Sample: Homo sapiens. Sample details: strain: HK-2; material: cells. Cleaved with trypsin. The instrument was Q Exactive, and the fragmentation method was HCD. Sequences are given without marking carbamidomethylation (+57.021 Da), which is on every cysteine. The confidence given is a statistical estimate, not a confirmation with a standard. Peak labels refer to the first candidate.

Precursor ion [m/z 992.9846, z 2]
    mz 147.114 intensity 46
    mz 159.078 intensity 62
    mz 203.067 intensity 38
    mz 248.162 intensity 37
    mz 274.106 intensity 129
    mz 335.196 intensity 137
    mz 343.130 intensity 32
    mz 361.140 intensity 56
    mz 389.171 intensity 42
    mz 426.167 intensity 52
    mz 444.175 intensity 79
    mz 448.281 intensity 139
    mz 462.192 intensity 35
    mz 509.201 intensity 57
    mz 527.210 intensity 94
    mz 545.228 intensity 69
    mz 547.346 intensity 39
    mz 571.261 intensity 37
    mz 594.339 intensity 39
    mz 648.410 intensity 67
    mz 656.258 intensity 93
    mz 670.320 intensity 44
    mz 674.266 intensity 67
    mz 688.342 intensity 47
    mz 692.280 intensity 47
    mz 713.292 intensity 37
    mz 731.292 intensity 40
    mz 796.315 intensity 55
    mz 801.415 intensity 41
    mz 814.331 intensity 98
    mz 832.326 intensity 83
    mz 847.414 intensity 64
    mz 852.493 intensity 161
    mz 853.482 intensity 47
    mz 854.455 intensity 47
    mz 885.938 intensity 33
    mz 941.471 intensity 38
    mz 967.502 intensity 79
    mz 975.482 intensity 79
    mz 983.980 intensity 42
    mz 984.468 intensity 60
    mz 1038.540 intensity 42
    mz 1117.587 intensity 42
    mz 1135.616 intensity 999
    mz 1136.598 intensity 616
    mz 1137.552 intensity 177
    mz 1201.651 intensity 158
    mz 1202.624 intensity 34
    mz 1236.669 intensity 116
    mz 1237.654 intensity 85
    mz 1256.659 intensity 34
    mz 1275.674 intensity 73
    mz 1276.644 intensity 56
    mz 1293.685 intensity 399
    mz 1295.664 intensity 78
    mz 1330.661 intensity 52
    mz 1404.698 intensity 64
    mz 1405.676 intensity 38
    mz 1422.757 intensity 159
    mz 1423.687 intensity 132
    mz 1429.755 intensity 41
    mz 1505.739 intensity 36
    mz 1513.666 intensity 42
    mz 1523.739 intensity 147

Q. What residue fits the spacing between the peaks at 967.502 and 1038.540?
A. The match is alanine (A): gap 71.038, residue mass 71.037.

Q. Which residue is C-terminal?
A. Lysine [K].

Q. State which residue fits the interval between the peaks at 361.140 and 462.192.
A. The gap comes to 101.052. The residue that fits is threonine (T), residue mass 101.048.

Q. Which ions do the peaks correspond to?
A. 147.114 (y1) | 248.162 (y2) | 335.196 (y3) | 448.281 (y4) | 547.346 (y5) | 648.410 (y6) | 852.493 (y8) | 967.502 (y9) | 1038.540 (y10) | 1135.616 (y11) | 1236.669 (y12) | 1293.685 (y13) | 159.078 (b2) | 274.106 (b3) | 361.140 (b4) | 462.192 (b5) | 692.280 (b7) | 1117.587 (y11-H2O) | 1275.674 (y13-H2O) | 1276.644 (y13-NH3) | 1404.698 (y14-H2O) | 1405.676 (y14-NH3) | 1505.739 (y15-H2O) | 847.414 (y17-H2O²⁺) | 343.130 (b4-H2O) | 444.175 (b5-H2O) | 545.228 (b6-H2O) | 674.266 (b7-H2O) | 731.292 (b8-H2O) | 832.326 (b9-H2O) | 983.980 (p-H2O²⁺) | 984.468 (p-NH3²⁺) | 203.067 (DS internal) | 389.171 (TTEG internal)

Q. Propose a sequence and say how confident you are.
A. SADSTTEGTPADGFTVLSTK
Certainty: almost certain, 99%
Competing matches: none found

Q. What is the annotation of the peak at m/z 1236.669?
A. For m/z 1236.669, the assignment is y12: the last 12 residues (TPADGFTVLSTK), charge 1+.

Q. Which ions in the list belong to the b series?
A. b2, b3, b4, b5 and b7.

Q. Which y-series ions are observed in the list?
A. y1, y2, y3, y4, y5, y6, y8, y9, y10, y11, y12 and y13.

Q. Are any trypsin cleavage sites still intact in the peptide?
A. Missed cleavages: none.